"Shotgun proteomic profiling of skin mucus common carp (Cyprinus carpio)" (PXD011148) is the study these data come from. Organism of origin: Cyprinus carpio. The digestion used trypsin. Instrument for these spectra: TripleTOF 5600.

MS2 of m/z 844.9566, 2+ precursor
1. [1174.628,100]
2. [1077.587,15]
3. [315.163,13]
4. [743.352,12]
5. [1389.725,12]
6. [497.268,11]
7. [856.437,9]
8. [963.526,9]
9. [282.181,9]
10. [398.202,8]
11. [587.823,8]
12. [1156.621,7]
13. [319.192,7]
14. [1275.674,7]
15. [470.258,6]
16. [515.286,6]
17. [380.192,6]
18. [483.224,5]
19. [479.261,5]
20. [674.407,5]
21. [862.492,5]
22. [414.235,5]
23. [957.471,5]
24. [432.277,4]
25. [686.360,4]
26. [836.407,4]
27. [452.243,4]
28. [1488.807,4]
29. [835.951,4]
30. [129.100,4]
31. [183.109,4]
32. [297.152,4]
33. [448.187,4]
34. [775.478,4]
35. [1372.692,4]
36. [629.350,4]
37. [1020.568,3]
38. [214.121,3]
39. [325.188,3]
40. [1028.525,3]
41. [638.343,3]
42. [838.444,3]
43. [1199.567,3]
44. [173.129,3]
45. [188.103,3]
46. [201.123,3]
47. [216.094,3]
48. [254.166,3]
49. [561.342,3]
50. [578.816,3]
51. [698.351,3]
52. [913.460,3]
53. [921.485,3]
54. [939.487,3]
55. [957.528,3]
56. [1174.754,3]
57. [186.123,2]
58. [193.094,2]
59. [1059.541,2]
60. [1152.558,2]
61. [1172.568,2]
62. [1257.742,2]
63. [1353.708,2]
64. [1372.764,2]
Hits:
#1 VTVNTPGGTSTLEITAK	99%
Calculated mass: 1687.8992 Da
Mass error: -0.3 ppm
Matched intensity: 63%
Bonds covered: 11 of 16
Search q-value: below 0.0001
Observed mass: 1687.899 Da
Order not shown by the fragments: V1-T2, S10-T11, L12-E13, T15-K17
Fragment ions:
a2	173.13
int(VN-CO)	186.12
b2	201.12
int(VN)	214.12
b3-H2O	282.18
y3	319.19
b4	414.24
y4	432.28
b5-H2O	497.27
b5	515.29
y12-H2O(2+)	578.82
y12(2+)	587.82
y13-H2O(2+)	629.35
y13(2+)	638.34
y6	674.41
y14-H2O(2+)	686.36
prec-H2O(2+)	835.95
y8	862.49
y9	963.53
y10	1020.57
y11	1077.59
y12-H2O	1156.62
y12	1174.63
y13	1275.67
b14-NH3	1353.71
y14-NH3	1372.69
y14	1389.73
y15	1488.81